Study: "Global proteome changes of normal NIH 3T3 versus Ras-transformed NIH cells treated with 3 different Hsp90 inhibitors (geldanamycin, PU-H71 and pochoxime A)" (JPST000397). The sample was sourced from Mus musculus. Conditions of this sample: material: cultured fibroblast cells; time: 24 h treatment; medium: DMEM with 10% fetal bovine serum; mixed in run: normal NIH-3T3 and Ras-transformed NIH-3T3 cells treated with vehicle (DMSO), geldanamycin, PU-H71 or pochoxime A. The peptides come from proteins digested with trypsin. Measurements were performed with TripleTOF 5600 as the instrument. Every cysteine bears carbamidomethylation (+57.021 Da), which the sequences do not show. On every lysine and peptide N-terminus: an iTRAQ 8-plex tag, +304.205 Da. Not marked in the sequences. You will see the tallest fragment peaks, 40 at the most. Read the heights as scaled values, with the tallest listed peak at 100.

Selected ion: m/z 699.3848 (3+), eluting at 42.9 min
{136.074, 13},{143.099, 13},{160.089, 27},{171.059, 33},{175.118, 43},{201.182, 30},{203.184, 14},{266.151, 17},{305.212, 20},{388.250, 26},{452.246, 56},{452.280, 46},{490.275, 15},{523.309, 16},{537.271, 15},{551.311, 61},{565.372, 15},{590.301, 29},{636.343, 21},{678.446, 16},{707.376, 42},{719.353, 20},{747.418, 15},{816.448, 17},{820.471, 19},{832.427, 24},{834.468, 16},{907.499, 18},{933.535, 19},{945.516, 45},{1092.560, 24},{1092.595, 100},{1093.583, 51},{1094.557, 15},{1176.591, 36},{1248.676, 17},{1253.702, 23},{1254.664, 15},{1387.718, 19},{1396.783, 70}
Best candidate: M[Oxidation]VPVSVQQSLAVFSQR - secure, 99%
Mods: oxidation on M1
Molecular formula: C85[13C]7H154N25[15N]O27S
Precursor mass error: -3.7 ppm
Bond coverage: 10 of 15
From protein: Programmed cell death 6-interacting protein (Pdcd6ip, Q9WU78)
Residues: 358-373
Observed mass: 2095.133 Da
Order taken from the database: P3-S5, F13-Q15
Peak labels:
y1 175.118
y4 537.271
y5 636.343
y6 707.376
y7 820.471
y8 907.499
b1 452.246
b2 551.311
b5 834.468
b6 933.535
b5-H2O 816.448
a2 523.309
intact tag 305.212